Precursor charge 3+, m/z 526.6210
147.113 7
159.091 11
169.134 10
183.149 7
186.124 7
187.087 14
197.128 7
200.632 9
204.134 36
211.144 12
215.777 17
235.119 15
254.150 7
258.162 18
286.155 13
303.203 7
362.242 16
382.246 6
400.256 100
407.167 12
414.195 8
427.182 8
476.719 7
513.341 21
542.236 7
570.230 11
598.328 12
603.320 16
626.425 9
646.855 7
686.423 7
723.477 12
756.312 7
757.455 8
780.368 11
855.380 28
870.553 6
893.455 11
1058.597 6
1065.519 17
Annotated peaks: 147.113 y1 +K; 204.134 y2 +G; 303.203 y3 +V; 400.256 y4 +P; 200.632 y4^2; 513.341 y5 +I; 626.425 y6 +L; 723.477 y7 +P; 362.242 y7^2; 1058.597 y10 +GDY; 598.328 y11^2 +H; 646.855 y12^2 +P; 286.155 b2 +VW; 855.380 b7; 476.719 b8^2 +P; 1065.519 b9 +L; 186.124 y2-H2O; 382.246 y4-H2O; 258.162 a2; 169.134 internal PV-CO; 183.149 internal PL-CO; 197.128 internal PV; 211.144 internal PL; 235.119 internal PH; 254.150 internal PVG; 407.167 internal PHGD; 570.230 internal PHGDY; 159.091 immonium W
Peptide: VWPHGDYPLIPVGK
Match confidence: very strong
Other candidates: none
PTMs: none
Elemental formula: C77H112N18O18
Monoisotopic mass: 1576.8402 Da
Precursor error: +0.6 ppm
Backbone bonds with an ion: 10 of 13
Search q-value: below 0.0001
Protein match: Catalase (CAT, P00432)
Location: 302-315
Taxon: Bos taurus
Observed mass: 1576.841 Da

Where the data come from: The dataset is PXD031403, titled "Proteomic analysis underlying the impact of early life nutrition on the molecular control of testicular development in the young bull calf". Sample source (organism): Bos taurus. Digestion enzyme: trypsin. Acquisition: HCD on Q Exactive.